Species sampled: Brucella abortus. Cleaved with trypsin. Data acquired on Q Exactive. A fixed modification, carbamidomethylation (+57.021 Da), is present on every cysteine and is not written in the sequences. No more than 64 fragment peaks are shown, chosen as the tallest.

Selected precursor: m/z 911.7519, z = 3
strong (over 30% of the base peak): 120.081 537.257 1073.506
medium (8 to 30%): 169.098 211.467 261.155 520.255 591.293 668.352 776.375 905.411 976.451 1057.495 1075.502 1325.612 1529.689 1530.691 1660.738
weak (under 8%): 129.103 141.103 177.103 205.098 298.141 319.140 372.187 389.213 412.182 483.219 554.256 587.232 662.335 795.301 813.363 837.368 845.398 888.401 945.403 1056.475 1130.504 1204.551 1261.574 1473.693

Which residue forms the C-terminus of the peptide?
Lysine [K].

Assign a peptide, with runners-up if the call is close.
GFNVLHPMGWDAFGMPAENAAMQNK
Chance of being right: 99%
Alternative assignments: none found

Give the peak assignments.
Imm-F 120.08
y1-H2O 129.10
int(PA-CO) 141.10
int(PA) 169.10
a2 177.10
b2 205.10
y2 261.16
int(PAE) 298.14
b3 319.14
y3-NH3 372.19
y3 389.21
int(PAEN) 412.18
int(PAENA) 483.22
y4 520.26
y10++ 537.26
int(PAENAA) 554.26
int(PMGWD) 587.23
y5 591.29
y6 662.34
b6 668.35
y7 776.38
y8-NH3 888.40
y8 905.41
y9 976.45
y10-NH3 1056.48
y10 1073.51
y11 1204.55
y12 1261.57
b12 1325.61
b14 1529.69
b14 13C 1530.69
b15 1660.74